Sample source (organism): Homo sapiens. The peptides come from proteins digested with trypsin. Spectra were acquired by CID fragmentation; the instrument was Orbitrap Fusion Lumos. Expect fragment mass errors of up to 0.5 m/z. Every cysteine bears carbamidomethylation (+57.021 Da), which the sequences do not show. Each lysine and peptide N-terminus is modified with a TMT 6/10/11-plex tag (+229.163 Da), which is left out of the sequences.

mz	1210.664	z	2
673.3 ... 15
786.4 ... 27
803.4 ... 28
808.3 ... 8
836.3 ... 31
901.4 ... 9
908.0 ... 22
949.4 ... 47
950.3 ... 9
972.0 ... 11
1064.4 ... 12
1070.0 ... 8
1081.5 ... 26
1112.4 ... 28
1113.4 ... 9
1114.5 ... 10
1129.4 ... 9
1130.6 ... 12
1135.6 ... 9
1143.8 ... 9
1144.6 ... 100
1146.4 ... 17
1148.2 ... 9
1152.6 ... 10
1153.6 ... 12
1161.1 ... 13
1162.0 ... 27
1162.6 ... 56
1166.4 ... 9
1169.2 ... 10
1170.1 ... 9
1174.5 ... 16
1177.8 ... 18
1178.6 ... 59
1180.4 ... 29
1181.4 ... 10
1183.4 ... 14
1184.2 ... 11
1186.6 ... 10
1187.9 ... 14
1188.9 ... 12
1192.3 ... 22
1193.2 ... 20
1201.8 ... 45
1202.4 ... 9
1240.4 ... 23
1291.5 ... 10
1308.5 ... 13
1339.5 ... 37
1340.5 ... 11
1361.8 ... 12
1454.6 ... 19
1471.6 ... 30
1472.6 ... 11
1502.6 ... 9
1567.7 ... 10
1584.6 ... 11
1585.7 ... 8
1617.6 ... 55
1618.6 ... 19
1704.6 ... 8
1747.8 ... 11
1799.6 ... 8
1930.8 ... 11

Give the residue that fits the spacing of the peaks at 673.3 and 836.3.
Delta = 163.0; match: tyrosine (Y) (residue mass 163.1).

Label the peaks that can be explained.
y5 (803.4), y7 +YD (1081.5), y9 +QV (1308.5), y10 +Y (1471.6), y11 +I (1584.6), y12 +Y (1747.8), b4 (673.3), b5 +Y (836.3), b6 +I (949.4), b7 +Y (1112.4), b8 +Q (1240.4), b9 +V (1339.5), b10 +Y (1502.6), b11 +D (1617.6), b12 +S (1704.6), b14 +IL (1930.8), b15 2+ +K (1144.6), y5-NH3 (786.4), y6-NH3 (901.4), y7-NH3 (1064.4), y10-NH3 (1454.6), y11-NH3 (1567.7), b13-H2O (1799.6), a5 (808.3), prec-H2O 2+ (1201.8), b6 M+1 (950.3), b7 M+1 (1113.4), b9 M+1 (1340.5), y10 M+1 (1472.6), y11 M+1 (1585.7), b11 M+1 (1618.6)

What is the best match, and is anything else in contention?
  EVSQYIYQVYDSILKN (99%)

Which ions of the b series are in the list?
b4, b5, b6, b7, b8, b9, b10, b11, b12, b14 and b15.

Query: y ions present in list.
y5, y7, y9, y10, y11 and y12.